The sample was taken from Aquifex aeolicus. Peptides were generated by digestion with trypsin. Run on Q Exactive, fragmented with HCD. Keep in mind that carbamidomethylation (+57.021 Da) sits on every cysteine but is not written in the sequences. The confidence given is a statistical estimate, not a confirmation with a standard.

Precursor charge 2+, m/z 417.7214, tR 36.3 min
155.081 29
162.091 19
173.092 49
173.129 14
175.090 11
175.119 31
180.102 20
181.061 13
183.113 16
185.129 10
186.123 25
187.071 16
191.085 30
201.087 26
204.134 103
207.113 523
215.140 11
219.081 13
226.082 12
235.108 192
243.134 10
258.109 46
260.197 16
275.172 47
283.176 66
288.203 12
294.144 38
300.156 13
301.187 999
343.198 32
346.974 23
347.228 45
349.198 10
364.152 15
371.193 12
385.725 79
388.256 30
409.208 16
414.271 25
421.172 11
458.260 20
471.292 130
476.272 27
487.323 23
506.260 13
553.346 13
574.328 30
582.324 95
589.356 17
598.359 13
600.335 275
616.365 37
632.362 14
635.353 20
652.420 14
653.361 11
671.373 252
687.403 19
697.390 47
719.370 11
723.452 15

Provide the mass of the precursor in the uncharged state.
Multiplying (m/z − 1.00728) by 2 gives a neutral mass of 833.428 Da.

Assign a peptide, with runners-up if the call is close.
YAEGLPGK - 0.99

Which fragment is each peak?
155.081 = internal-PG, 173.092 = internal-AE-28, 186.123 = y2-18, 187.071 = internal-EG, 201.087 = internal-AE, 204.134 = y2, 207.113 = a2, 235.108 = b2, 258.109 = internal-AEG, 283.176 = y3-18, 300.156 = internal-EGL, 301.187 = y3, 364.152 = b3, 371.193 = internal-AEGL, 409.208 = precursor-17^2+, 414.271 = y4, 421.172 = b4, 471.292 = y5, 582.324 = y6-18, 600.335 = y6, 653.361 = y7-18, 671.373 = y7

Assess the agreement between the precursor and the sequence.
A theoretical m/z of 417.7214 puts the error at -0.1 ppm.

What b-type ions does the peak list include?
b2, b3 and b4.

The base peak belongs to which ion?
Peak m/z 301.187 -> y3: the last 3 residues (PGK), charge 1+.